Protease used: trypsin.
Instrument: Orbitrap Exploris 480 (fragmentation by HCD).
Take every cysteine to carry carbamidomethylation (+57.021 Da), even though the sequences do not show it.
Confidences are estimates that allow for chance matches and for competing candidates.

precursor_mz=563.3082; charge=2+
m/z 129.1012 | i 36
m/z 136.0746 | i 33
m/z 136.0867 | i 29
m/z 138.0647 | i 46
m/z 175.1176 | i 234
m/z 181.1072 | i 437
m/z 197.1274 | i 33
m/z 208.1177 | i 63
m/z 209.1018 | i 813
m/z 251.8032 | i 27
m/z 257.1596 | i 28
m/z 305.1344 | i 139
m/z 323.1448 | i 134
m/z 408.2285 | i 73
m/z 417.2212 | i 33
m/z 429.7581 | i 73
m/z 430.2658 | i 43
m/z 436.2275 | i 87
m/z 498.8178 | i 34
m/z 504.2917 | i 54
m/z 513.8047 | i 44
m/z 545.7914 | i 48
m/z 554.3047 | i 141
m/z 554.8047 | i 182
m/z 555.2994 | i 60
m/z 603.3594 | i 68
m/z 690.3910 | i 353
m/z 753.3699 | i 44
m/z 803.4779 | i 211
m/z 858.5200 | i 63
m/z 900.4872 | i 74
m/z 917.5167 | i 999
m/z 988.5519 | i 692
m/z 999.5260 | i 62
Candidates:
1. HANISVMVVR 90%
Formula: C48H84N16O13S
Theoretical neutral mass: 1124.6124 Da
Mass error: -9.4 ppm
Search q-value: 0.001
Observed mass: 1124.602 Da
Peak labels: 175.1176 -> y1, 504.2917 -> y4, 603.3594 -> y5, 690.3910 -> y6, 803.4779 -> y7, 917.5167 -> y8, 988.5519 -> y9, 209.1018 -> b2, 323.1448 -> b3, 436.2275 -> b4, 753.3699 -> b7, 257.1596 -> y2-NH3, 900.4872 -> y8-NH3, 305.1344 -> b3-H2O, 181.1072 -> a2, 554.3047 -> prec-H2O++, 554.8047 -> prec-H2O++ 13C